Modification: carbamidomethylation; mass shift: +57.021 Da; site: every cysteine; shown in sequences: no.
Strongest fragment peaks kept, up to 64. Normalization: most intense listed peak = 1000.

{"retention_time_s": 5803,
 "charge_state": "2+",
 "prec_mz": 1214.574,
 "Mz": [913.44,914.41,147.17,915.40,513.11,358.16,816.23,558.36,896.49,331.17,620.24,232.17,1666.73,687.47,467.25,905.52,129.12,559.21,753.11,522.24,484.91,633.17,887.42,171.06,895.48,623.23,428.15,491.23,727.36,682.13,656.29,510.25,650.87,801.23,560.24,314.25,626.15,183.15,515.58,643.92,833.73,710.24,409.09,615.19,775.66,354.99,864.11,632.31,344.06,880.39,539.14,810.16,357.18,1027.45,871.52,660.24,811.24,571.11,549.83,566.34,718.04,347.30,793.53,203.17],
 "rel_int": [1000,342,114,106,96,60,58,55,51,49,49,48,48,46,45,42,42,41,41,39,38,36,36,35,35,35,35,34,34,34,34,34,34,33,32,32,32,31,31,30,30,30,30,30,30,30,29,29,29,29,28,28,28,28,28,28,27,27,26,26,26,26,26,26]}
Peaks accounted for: {"y2": 232.17, "y3": 331.17, "y5": 558.36, "y6": 687.47, "y8": 913.44, "b11": 1027.45, "y3-NH3": 314.25, "y4-NH3": 428.15, "y8-H2O": 895.48, "y8-NH3": 896.49, "b6-H2O": 510.25, "b7-NH3": 626.15, "a7": 615.19, "y8 isotope": 914.41}
Interpretation: LNGDAGDQGAQNNFIPEELNVGR
Match confidence: 90%
Lower-ranked matches: none
Modified residues: none
Share of listed intensity explained: 49%
Bond coverage: 6 of 22
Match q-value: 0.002
Protein match: Cullin-7 (Cul7, Q8VE73)
Position in protein: 265-287
Residues whose order the peaks leave open: L1-Q11, N12-I15, P16-E17, L19-N20, G22-R23

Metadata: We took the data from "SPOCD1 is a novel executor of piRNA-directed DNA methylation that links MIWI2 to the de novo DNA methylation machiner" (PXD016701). The specimen is from Mus musculus. The study asks how the piRNA-guided protein MIWI2 directs de novo DNA methylation of young transposable elements in male foetal germ cells. Anti-HA affinity purifications from foetal testes of mice carrying HA-tagged SPOCD1 were compared with the same purification from wild-type testes to find SPOCD1-associated proteins, with lysates treated with benzonase. Sample details: material: foetal testis; time: embryonic day 16.5; genotype: wild type; treatment: benzonase; extract: anti-HA immunoprecipitation. Protein cleavage by trypsin. The instrument in this experiment was Orbitrap Fusion Lumos; ions were fragmented by HCD. MS2 resolution: low (0.5 m/z tolerance).